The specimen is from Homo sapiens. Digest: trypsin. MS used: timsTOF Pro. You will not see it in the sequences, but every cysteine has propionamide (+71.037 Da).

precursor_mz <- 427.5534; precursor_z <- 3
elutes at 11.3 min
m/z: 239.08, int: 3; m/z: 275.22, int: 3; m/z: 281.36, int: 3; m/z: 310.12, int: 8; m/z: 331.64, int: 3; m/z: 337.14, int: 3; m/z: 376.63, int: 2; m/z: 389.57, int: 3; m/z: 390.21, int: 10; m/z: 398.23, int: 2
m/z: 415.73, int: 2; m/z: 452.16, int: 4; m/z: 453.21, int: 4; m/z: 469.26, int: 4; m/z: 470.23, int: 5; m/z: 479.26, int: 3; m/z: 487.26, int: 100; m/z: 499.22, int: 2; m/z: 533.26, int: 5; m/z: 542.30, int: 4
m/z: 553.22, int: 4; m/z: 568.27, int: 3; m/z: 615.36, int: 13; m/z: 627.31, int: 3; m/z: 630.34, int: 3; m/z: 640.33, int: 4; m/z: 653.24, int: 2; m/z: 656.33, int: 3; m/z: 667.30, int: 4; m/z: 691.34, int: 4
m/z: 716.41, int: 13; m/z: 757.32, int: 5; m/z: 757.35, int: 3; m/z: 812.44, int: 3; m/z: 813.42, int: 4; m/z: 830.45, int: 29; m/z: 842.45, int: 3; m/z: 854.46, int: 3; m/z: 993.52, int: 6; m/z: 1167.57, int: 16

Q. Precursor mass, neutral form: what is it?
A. The calculation (m/z − 1.00728) × 3 returns 1279.638 Da.

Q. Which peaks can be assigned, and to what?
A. 487.26 -> y5 | 830.45 -> y8 | 1167.57 -> y10 | 716.41 -> y7 | 615.36 -> y6 | 390.21 -> y4 | 993.52 -> y9 | 470.23 -> y5-NH3 | 452.16 -> CYN internal | 813.42 -> y8-NH3 | 469.26 -> y5-H2O | 812.44 -> y8-H2O | 415.73 -> y8++

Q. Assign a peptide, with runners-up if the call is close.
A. ICYNTKPGASR
Certainty: almost certain

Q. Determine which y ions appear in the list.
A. y4, y5, y6, y7, y8, y9 and y10.